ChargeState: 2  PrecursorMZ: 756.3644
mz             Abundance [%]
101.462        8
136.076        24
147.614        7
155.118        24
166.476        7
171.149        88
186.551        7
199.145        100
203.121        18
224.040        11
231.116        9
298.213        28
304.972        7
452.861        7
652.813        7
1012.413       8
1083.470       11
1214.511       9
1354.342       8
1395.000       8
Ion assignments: y9 at 1083.47, y10 +M at 1214.51, b2 +VV at 199.15, b3 +V at 298.21, a2 at 171.15, internal-VM-28 at 203.12, internal-VM at 231.12, Y immonium at 136.08
Proposed peptide: VVVMADGYYGYFK [90%]
Formula: C73H102N14O19S
Protein's organism: Bacillus subtilis

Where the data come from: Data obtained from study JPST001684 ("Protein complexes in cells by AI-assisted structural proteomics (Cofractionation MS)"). Source species: Bacillus subtilis subsp. subtilis str. 168. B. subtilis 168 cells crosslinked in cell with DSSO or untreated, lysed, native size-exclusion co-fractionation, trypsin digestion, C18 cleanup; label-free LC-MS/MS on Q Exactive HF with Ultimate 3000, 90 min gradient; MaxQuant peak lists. Peptides were generated by digestion with trypsin.